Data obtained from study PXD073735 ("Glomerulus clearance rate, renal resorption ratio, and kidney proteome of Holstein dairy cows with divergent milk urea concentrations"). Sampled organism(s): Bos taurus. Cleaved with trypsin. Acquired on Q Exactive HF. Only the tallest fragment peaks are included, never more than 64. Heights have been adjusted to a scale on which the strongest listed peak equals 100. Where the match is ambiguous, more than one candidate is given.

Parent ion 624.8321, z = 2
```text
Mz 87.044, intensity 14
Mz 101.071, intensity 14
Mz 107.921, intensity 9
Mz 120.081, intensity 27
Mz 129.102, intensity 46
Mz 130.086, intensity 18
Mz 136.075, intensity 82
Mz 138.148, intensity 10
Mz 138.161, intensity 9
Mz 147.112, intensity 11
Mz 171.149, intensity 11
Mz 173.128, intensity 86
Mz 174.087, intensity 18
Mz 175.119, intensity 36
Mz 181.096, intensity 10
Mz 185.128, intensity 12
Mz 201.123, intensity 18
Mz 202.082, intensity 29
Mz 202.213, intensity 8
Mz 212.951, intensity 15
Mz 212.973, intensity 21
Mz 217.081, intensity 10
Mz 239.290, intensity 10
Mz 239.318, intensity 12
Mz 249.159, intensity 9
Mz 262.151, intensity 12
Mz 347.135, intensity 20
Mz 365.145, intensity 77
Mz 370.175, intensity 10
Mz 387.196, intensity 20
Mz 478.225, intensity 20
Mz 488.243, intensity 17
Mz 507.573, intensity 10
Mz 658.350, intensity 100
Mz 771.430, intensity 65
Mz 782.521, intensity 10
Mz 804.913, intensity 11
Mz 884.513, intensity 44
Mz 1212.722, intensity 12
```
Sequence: NSYLLGLTPDR
Match probability: 99%
Alternative assignments: none
Modified residues: none; Calculated mass: 1247.6510 Da; Error: -1.1 ppm; Intensity explained: 55%; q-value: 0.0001; Protein's organism: Bos taurus; Precursor neutral mass: 1247.650 Da; Order not fixed by the main ion series: N1-S2, G6-L7, P9-D10
Annotated peaks: 175.119 (y1) | 387.196 (y3) | 488.243 (y4) | 658.350 (y6) | 771.430 (y7) | 884.513 (y8) | 202.082 (b2) | 365.145 (b3) | 478.225 (b4) | 370.175 (y3-17) | 347.135 (b3-18) | 174.087 (a2) | 136.075 (immonium Y)